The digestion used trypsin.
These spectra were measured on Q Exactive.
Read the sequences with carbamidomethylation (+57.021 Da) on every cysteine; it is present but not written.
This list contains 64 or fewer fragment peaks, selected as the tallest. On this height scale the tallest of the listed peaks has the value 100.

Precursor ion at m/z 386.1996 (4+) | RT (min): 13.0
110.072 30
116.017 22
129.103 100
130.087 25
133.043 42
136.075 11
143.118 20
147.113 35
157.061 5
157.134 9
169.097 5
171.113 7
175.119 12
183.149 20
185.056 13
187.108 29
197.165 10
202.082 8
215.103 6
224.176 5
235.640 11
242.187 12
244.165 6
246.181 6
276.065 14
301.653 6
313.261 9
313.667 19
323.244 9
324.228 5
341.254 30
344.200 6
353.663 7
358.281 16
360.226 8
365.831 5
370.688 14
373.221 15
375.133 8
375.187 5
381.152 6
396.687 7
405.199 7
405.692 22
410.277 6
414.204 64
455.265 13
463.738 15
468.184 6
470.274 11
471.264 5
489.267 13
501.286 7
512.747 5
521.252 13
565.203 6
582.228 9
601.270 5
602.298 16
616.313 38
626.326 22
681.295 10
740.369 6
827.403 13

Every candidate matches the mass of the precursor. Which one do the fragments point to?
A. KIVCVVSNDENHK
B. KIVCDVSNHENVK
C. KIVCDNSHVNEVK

Best fit: B

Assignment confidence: 99%
Peak identities: 129.103 y1-H2O, 414.204 y7++, 133.043 immonium C(cam), 616.313 b5, 147.113 y1, 341.254 b3, 110.072 immonium H, 187.108 internal VS, 130.087 y1-NH3, 405.692 y7-NH3++, 626.326 y5, 313.667 y5++, 463.738 y8++, 370.688 y6++, 276.065 internal CD, 827.403 y7, 521.252 y9++, 489.267 y4, 242.187 b2, 313.261 a3, 323.244 b3-H2O, 360.226 y3, 375.133 internal VCD, 202.082 internal SN, 405.199 y7-H2O++, 501.286 b4, 468.184 internal SNHE, 381.152 internal NHE, 740.369 y6, 246.181 y2, 215.103 internal DV, 324.228 b3-NH3, 224.176 b2-H2O, 601.270 y10++, 169.097 internal VS-H2O